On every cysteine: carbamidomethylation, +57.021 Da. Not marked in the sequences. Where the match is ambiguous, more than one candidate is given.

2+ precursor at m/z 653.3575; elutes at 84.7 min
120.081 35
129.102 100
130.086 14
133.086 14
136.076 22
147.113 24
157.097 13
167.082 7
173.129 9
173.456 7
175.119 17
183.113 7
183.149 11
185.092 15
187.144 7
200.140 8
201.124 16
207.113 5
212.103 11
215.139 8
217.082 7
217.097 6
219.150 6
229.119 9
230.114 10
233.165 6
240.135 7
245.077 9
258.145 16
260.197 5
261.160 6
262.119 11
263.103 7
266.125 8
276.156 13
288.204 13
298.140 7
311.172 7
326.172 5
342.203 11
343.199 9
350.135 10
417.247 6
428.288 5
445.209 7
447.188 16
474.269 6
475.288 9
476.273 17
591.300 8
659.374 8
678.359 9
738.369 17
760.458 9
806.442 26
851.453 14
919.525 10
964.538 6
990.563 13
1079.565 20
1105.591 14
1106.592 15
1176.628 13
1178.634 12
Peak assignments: y(1) = 147.113; y(4) = 475.288; y(7) = 760.458; b(2) = 185.092; b(4) = 447.188; y(1)-H2O = 129.102; y(1)-NH3 = 130.086; b(2)-H2O = 167.082; a(2) = 157.097; immonium F = 120.081
ID: PSFDVSVVTQVK
Confidence: 90%
Modified residues: none
Chemical formula: C59H96N14O19
Calculated monoisotopic mass: 1304.6976 Da
Error: +2.2 ppm
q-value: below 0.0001
Source protein: ATP synthase epsilon chain (atpC, Q8RGE3)
Location: 2-13
Taxon: Fusobacterium nucleatum
Neutral mass: 1304.700 Da
Residues the ladder does not order: P1-S2, F3-D4, S6-V8, T9-V11
Probably mixed in: KADAIFIEELR [z=2] - y(1) = 175.119; b(2) = 200.140; y(2) = 288.204; y(3) = 417.247; y(5) = 659.374; y(6) = 806.442; y(7) = 919.525; y(8) = 990.563; y(9) = 1105.591; y(10) = 1176.628

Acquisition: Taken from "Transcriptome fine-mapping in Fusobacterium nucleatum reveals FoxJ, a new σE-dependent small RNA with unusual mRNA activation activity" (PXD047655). The specimen is from Fusobacterium nucleatum subsp. nucleatum ATCC 23726. The sample: strain: ATCC 23726; material: cells; genome: NZ_CP028109.1. For digestion, trypsin was used. Instrument: Orbitrap Fusion (fragmentation by HCD).